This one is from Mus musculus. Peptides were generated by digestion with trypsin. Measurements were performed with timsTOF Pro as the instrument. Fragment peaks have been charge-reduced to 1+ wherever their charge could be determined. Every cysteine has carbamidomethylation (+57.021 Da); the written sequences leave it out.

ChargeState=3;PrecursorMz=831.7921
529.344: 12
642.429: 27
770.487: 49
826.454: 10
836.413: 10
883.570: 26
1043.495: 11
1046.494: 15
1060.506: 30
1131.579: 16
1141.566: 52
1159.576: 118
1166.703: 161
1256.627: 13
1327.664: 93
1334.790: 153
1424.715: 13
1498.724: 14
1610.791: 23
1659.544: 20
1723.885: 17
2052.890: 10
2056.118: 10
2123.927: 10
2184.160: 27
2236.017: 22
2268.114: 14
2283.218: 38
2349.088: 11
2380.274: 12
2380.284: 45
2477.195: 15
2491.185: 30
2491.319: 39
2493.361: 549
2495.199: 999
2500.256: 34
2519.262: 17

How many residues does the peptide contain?
A total of 21 residues.

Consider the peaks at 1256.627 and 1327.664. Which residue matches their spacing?
The residue matching the gap of 71.037 is alanine (A), residue mass 71.037.

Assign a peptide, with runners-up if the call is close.
LPVEFSYHSVPAPWLQIQLLR
Confidence in the match: very strong, 99%
Next best: nothing close

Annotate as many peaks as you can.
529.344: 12 y4
642.429: 27 y5
770.487: 49 y6
826.454: 10 ?
836.413: 10 b7
883.570: 26 y7
1043.495: 11 ?
1046.494: 15 ?
1060.506: 30 b9
1131.579: 16 a10
1141.566: 52 b10-H2O
1159.576: 118 b10
1166.703: 161 y9
1256.627: 13 b11
1327.664: 93 b12
1334.790: 153 y11
1424.715: 13 b13
1498.724: 14 ?
1610.791: 23 b14
1659.544: 20 ?
1723.885: 17 b15
2052.890: 10 ?
2056.118: 10 ?
2123.927: 10 ?
2184.160: 27 y18
2236.017: 22 ?
2268.114: 14 ?
2283.218: 38 y19
2349.088: 11 ?
2380.274: 12 ?
2380.284: 45 y20
2477.195: 15 ?
2491.185: 30 ?
2491.319: 39 ?
2493.361: 549 p
2495.199: 999 ?
2500.256: 34 ?
2519.262: 17 ?

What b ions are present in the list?
b7, b9, b10, b11, b12, b13, b14 and b15.